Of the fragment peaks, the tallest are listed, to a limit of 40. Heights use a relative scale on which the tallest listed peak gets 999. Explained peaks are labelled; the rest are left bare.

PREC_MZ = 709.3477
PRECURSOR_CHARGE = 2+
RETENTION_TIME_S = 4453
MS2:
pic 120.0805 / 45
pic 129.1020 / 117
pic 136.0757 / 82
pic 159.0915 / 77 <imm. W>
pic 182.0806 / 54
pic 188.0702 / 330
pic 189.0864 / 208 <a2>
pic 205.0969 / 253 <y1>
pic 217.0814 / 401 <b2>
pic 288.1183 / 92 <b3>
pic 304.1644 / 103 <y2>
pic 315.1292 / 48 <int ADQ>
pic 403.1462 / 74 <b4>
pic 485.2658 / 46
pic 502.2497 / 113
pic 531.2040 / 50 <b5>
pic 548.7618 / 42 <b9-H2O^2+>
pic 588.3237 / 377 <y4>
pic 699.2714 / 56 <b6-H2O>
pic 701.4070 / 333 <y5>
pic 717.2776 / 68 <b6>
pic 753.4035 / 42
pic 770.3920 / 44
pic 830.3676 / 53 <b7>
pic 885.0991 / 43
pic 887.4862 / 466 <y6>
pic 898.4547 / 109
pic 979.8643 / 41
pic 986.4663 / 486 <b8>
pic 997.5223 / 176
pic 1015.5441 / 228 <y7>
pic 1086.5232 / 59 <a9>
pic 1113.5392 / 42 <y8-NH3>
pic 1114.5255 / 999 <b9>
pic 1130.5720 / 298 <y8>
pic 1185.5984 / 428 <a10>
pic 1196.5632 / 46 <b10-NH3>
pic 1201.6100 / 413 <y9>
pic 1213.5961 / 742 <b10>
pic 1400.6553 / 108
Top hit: SEADQWLRQVW (0.99)
PTMs: none; Calculated mass: 1416.6786 Da; Bond coverage: 9 of 10; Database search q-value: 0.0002; Protein: Ubiquinol-cytochrome c reductase complex assembly factor 4 (UQCC4, Q4G0I0); Protein positions: 99-109; Observed mass: 1416.681 Da

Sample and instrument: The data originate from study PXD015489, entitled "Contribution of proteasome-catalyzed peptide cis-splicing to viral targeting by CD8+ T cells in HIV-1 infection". Sample organism: Homo sapiens. Recorded for this sample: strain: C8166; material: T cell line cells; treatment: uninfected; extract: HLA class I-bound peptides (W6/32 immunoprecipitation). No protease step here; the peptides were measured undigested. Spectra were acquired on Orbitrap Fusion Lumos.